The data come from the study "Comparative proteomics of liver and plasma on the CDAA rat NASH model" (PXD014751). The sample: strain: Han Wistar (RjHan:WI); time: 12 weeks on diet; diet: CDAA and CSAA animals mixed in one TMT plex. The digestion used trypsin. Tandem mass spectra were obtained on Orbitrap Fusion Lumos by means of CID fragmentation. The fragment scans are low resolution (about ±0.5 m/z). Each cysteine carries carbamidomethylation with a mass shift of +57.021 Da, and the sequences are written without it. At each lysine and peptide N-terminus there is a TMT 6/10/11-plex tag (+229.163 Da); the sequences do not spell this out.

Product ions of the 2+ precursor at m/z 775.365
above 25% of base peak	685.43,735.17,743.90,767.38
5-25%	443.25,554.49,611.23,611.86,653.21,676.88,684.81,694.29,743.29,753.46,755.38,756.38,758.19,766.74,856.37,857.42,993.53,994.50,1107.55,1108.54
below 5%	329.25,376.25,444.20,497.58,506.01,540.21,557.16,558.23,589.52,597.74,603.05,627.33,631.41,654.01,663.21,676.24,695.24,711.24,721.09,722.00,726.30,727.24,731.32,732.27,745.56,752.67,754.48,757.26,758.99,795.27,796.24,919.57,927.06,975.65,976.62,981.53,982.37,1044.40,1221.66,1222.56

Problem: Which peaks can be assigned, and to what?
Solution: 557.16 y4 | 694.29 y5 | 795.27 y6 | 627.33 b4 | 755.38 b5 | 856.37 b6 | 993.53 b7 | 1107.55 b8 | 1221.66 b9 | 684.81 b10^2+ | 676.24 y5-18 | 554.49 y9^2+ or b8^2+ | 558.23 y4 iso1 | 695.24 y5 iso1

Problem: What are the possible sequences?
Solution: VNPSQTHNNM[+15.9949]Y
ID confidence: near certain, 99%
Alternative assignments: nothing close

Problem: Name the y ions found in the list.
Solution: y4, y5 and y6.

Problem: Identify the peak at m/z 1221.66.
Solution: The peak at m/z 1221.66 is b9: the first 9 residues (VNPSQTHNN), charge 1+.

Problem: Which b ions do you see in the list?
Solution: b4, b5, b6, b7, b8, b9 and b10.

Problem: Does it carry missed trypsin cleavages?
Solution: It has none.